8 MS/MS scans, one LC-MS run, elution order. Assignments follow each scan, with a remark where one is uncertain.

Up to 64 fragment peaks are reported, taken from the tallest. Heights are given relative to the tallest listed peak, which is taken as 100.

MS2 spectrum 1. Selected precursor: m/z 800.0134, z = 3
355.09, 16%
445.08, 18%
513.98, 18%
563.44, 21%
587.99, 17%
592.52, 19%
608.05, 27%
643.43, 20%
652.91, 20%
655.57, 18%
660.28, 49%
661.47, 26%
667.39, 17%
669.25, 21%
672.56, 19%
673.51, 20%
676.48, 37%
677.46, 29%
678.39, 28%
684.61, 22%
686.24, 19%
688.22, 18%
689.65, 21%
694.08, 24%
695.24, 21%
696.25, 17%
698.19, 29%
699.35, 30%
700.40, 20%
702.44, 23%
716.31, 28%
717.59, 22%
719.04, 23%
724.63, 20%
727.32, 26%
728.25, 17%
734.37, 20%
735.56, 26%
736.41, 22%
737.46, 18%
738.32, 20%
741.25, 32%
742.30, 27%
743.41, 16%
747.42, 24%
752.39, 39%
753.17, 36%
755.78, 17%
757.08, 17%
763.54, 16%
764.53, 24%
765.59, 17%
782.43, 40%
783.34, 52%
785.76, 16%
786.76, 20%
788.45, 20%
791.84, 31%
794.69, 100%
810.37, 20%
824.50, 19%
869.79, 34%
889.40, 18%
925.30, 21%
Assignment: GHGHRN[Deamidated]GTGHGN[Deamidated]STHHGPEYMR, 50% / anything else, 50%
What each peak is: 752.39 = y6, 889.40 = y7, 694.08 = y12(2+), 869.79 = y16(2+), 660.28 = b6, 699.35 = b7-H2O, 661.47 = b6 M+1

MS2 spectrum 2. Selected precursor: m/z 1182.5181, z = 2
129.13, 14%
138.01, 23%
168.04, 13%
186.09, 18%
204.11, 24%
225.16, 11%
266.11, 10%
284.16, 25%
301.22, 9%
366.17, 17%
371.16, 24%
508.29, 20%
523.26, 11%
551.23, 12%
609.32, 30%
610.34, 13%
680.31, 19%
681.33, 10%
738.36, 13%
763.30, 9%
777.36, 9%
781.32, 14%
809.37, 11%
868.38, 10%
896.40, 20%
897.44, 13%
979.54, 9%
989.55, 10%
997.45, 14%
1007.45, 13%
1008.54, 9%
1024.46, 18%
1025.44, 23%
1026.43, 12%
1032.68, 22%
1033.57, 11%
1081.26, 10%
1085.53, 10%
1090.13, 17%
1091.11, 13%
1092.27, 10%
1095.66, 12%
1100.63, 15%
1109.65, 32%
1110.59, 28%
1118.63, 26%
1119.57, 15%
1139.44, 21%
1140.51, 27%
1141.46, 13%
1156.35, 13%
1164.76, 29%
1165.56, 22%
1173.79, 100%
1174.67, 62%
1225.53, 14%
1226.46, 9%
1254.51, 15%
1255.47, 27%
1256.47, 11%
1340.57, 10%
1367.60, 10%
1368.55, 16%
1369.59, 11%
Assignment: GKDSYETSQ[Deamidated]LDDQSAETHSHK, 98%
Elemental formula: C96H146N28O42; Calculated monoisotopic mass: 2363.0149 Da
What each peak is: 508.29 = y4, 609.32 = y5, 738.36 = y6, 809.37 = y7, 896.40 = y8, 1024.46 = y9, 1139.44 = y10, 1254.51 = y11, 1367.60 = y12, 1032.68 = y18(2+), 1090.13 = y19(2+), 186.09 = b2, 301.22 = b3, 551.23 = b5, 680.31 = b6, 781.32 = b7, 868.38 = b8, 997.45 = b9, 1225.53 = b11, 1340.57 = b12, 1109.65 = b20(2+), 129.13 = y1-H2O, 266.11 = y2-H2O, 1007.45 = y9-NH3, 168.04 = b2-H2O, 763.30 = b7-H2O, 523.26 = a5, 284.16 = y2 or b3-NH3, 371.16 = y3 or b4-NH3, 1173.79 = p-H2O(2+), 610.34 = y5 M+1, 681.33 = b6 M+1, 897.44 = y8 M+1, 1008.54 = y9-NH3 M+1, 1226.46 = b11 M+1

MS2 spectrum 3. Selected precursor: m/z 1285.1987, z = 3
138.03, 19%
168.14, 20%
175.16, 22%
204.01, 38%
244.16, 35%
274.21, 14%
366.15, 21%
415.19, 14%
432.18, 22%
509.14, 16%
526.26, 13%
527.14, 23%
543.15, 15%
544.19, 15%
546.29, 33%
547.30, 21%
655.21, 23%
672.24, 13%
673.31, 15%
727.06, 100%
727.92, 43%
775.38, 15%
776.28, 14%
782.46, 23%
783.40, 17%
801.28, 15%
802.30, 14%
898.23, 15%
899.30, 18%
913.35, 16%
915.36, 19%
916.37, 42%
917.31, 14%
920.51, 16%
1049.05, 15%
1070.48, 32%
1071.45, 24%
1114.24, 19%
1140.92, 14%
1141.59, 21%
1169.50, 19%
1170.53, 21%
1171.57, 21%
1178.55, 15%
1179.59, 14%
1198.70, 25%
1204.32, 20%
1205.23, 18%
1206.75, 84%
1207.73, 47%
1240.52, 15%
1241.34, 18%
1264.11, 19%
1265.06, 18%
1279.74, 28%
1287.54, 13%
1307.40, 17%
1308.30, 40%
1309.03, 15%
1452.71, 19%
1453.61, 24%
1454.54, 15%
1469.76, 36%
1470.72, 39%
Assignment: DQGNQ[Deamidated]EQDPNISNGEEEEEKEPGEVGTHNDN[Deamidated]QER, 50% / DQGNQ[Deamidated]EQDPNISNGEEEEEKEPGEVGTHN[Deamidated]DNQER, 15% / DQGNQ[Deamidated]EQDPNISNGEEEEEKEPGEVGTHNDNQ[Deamidated]ER, 10% / DQGN[Deamidated]QEQDPNISNGEEEEEKEPGEVGTHNDN[Deamidated]QER, 5% / anything else, 20%
The site of the modification is ambiguous.
What each peak is (best match): 175.16 = y1, 432.18 = y3, 547.30 = y4, 274.21 = y4(2+), 913.35 = y7, 1071.45 = y9, 1170.53 = y10, 1453.61 = y13, 920.51 = y16(2+), 1114.24 = y19(2+), 1178.55 = y20(2+), 1206.75 = y21(2+), 1264.11 = y22(2+), 1469.76 = y26(2+), 1204.32 = y32(3+), 244.16 = b2, 415.19 = b4, 673.31 = b6, 801.28 = b7, 916.37 = b8, 1240.52 = b11, 1169.50 = y20-H2O(2+), 526.26 = b5-H2O, 899.30 = b8-NH3, 917.31 = b8 M+1, 1454.54 = y13 M+1

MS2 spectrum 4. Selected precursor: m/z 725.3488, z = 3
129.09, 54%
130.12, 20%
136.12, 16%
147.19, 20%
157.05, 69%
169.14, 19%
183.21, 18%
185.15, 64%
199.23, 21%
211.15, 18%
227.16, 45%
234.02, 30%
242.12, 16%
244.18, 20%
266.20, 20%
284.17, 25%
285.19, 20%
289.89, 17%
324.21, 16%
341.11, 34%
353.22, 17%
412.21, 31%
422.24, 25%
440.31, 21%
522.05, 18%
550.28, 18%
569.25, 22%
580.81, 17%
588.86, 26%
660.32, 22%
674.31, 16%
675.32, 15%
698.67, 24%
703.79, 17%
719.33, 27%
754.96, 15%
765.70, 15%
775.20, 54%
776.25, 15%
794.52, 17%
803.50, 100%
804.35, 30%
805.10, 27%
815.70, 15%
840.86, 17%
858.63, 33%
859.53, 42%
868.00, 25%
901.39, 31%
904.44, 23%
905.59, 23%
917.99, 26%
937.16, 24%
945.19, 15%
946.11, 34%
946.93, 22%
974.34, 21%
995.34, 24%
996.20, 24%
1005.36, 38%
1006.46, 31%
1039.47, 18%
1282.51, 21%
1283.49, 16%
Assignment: SPVGVQ[Deamidated]PILN[Deamidated]EHTFC[Carbamidomethyl]AGMSK, 90%
Elemental formula: C94H148N24O31S2; Calculated monoisotopic mass: 2173.0184 Da
What each peak is: 147.19 = y1, 234.02 = y2, 183.21 = y3(2+), 422.24 = y4, 901.39 = y8, 1282.51 = y11, 698.67 = y12(2+), 754.96 = y13(2+), 803.50 = y14(2+), 946.11 = y17(2+), 995.34 = y18(2+), 185.15 = b2, 284.17 = b3, 341.11 = b4, 440.31 = b5, 569.25 = b6, 129.09 = y1-H2O, 794.52 = y14-H2O(2+), 266.20 = b3-H2O, 157.05 = a2, 412.21 = a5, 868.00 = y15(2+) or b16-H2O(2+), 719.33 = p-H2O(3+), 1283.49 = y11 M+1

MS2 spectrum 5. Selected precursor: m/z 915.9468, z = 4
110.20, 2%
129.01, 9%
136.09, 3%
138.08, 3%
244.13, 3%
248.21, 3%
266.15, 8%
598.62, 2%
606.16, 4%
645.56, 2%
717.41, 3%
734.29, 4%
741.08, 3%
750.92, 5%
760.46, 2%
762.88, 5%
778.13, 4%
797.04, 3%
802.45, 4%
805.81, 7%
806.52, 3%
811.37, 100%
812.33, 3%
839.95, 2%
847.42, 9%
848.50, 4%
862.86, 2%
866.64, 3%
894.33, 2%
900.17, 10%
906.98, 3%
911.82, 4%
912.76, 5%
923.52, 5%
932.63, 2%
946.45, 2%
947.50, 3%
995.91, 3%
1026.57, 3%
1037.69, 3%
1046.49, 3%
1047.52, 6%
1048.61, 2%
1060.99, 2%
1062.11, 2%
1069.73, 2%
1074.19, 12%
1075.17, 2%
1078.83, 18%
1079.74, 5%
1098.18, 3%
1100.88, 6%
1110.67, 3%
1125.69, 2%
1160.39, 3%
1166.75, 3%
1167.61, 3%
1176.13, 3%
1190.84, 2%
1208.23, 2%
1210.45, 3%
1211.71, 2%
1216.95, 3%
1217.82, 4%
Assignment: TPGIWLLHCHVTDHIHAGMETTYTVLQNEDTK, 90%
Elemental formula: C161H246N44O50S2; Calculated monoisotopic mass: 3659.7501 Da
What each peak is: 248.21 = y2, 606.16 = y5, 734.29 = y6, 847.42 = y7, 946.45 = y8, 1047.52 = y9, 1210.45 = y10, 129.01 = y1-H2O, 110.20 = immonium H, 136.09 = immonium Y, 848.50 = y7 M+1, 1048.61 = y9 M+1

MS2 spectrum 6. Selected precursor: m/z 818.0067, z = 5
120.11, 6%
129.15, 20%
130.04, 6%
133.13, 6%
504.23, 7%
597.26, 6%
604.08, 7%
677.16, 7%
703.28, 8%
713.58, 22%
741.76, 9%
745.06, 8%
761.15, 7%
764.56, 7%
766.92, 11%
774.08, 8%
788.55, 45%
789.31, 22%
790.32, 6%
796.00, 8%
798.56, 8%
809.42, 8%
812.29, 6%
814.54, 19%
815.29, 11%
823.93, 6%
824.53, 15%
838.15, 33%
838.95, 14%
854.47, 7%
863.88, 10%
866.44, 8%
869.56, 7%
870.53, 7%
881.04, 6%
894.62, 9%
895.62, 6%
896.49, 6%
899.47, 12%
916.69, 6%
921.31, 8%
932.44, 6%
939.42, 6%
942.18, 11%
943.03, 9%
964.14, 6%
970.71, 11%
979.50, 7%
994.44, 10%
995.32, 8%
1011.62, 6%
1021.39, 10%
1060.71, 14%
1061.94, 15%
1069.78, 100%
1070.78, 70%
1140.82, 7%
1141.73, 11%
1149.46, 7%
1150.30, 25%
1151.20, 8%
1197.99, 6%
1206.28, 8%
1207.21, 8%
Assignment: KAPDAGGC[Carbamidomethyl]LHADPDLGVLC[Carbamidomethyl]PTGC[Carbamidomethyl]QLQEALLQ[Deamidated]QERPIR selected as M+1, 50% / KAPDAGGC[Carbamidomethyl]LHADPDLGVLC[Carbamidomethyl]PTGC[Carbamidomethyl]QLQ[Deamidated]EALLQQERPIR selected as M+1, 40%
What each peak is (best match): 798.56 = y6, 741.76 = y12(2+), 942.18 = y15(2+), 970.71 = y16(2+), 1069.78 = y18(2+), 713.58 = y18(3+), 1149.46 = y19(2+), 766.92 = y19(3+), 1206.28 = y20(2+), 597.26 = b7, 870.53 = b9, 504.23 = b10(2+), 703.28 = b14(2+), 838.15 = b17(2+), 894.62 = b18(2+), 979.50 = a10, 788.55 = b16(2+) or b23(3+), 814.54 = p-H2O(5+)

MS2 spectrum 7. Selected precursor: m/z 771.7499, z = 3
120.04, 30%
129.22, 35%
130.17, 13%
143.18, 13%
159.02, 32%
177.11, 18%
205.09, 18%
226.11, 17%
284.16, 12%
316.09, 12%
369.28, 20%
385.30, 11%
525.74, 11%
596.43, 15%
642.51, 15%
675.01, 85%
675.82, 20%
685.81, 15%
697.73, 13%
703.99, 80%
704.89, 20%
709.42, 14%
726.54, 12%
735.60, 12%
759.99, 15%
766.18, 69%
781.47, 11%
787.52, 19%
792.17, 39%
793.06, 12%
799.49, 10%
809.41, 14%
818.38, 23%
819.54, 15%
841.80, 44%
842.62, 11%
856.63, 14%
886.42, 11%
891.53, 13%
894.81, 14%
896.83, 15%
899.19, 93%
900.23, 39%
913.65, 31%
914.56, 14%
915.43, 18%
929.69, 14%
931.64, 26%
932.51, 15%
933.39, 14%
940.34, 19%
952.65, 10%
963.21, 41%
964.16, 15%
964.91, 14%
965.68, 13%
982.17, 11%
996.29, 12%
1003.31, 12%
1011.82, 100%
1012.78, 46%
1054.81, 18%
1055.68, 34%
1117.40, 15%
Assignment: GFSPKDVLVRWLQ[Deamidated]GSQELPR, 50% / GFSPKDVLVRWLQGSQ[Deamidated]ELPR, 30% / anything else, 20%
The site of the modification is ambiguous.
What each peak is (best match): 385.30 = y3, 915.43 = y8, 685.81 = y11(2+), 735.60 = y12(2+), 792.17 = y13(2+), 841.80 = y14(2+), 899.19 = y15(2+), 963.21 = y16(2+), 1011.82 = y17(2+), 675.01 = y17(3+), 703.99 = y18(3+), 205.09 = b2, 964.91 = b17(2+), 891.53 = b16-H2O(2+), 177.11 = a2, 642.51 = y5 or y16(3+), 766.18 = p-H2O(3+), 120.04 = immonium F, 159.02 = immonium W

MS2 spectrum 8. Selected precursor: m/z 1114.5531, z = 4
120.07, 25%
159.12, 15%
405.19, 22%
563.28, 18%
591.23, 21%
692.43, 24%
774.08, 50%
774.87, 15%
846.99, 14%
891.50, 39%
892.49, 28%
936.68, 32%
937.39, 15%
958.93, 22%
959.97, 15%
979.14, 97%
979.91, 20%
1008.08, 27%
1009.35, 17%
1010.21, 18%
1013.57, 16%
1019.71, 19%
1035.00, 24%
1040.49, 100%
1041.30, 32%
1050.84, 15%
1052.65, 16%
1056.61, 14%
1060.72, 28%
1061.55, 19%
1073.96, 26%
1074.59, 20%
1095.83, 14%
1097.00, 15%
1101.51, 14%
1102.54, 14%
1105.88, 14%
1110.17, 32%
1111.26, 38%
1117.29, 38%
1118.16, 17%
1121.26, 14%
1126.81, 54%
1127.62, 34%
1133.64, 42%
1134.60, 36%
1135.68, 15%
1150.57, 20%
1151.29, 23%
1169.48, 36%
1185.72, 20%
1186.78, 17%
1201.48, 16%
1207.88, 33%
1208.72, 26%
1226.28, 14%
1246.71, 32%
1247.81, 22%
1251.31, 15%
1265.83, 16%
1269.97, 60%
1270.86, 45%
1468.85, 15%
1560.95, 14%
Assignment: AGFEWNEDGAGTTPSPGLQ[Deamidated]PAHLTFPLDYHLNQPFIFVLR selected as M+1, 85% / anything else, 15%
Elemental formula: C208H297N51O59; Calculated monoisotopic mass: 4453.1808 Da
What each peak is: 891.50 = y7, 1019.71 = y8, 1133.64 = y9, 1246.71 = y10, 692.43 = y11(2+), 774.08 = y12(2+), 936.68 = y15(2+), 1010.21 = y16(2+), 1060.72 = y17(2+), 1185.72 = y19(2+), 1269.97 = y21(2+), 846.99 = y21(3+), 979.14 = y25(3+), 1040.49 = y27(3+), 1073.96 = y28(3+), 1126.81 = y30(3+), 1150.57 = y31(3+), 1169.48 = y32(3+), 1207.88 = y33(3+), 405.19 = b4, 591.23 = b5, 1111.26 = b22(2+), 563.28 = a5, 1110.17 = p-H2O(4+), 120.07 = immonium F, 159.12 = immonium W, 892.49 = y7 M+1, 1134.60 = y9 M+1, 1247.81 = y10 M+1

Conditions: Taxonomy: Homo sapiens. Recorded for this sample: material: cerebrospinal fluid; clinical group: non-pregnant. For digestion, trypsin was used. Fragmentation by HCD; spectra measured on Orbitrap Fusion Lumos. MS2 resolution: low (0.5 m/z tolerance).